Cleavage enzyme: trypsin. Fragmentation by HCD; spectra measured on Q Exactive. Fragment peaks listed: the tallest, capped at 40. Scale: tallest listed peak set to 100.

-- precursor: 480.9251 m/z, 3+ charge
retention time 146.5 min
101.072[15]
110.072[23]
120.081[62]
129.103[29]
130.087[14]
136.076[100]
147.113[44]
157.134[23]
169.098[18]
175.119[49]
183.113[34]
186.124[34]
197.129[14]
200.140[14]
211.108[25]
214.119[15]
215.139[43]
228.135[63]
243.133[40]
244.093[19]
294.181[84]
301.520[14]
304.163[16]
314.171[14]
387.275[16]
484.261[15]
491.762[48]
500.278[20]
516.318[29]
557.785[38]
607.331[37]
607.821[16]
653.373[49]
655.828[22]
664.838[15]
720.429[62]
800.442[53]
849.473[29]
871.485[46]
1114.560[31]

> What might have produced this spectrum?
1. LNVDQAFHELVR - 99%

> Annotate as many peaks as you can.
b2 at 228.135, imm. F at 120.081, y6 at 800.442, y1 at 175.119, y5 at 653.373, y8-NH3(2+) at 491.762, y7 at 871.485, internal-EL-CO at 215.139, internal-EL at 243.133, y9(2+) at 557.785, y10(2+) at 607.331, internal-NV-CO at 186.124, y9 at 1114.560, y4 at 516.318, b2-NH3 at 211.108, imm. H at 110.072, y11-NH3(2+) at 655.828, y8(2+) at 500.278, internal-DQ at 244.093, y3 at 387.275, imm. Q at 101.072, internal-NV at 214.119, a2 at 200.140

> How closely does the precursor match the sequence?
Expected m/z 480.9246; deviation +0.9 ppm.

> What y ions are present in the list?
y1, y3, y4, y5, y6, y7, y8, y9 and y10.

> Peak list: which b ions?
b2.

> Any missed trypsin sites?
Zero.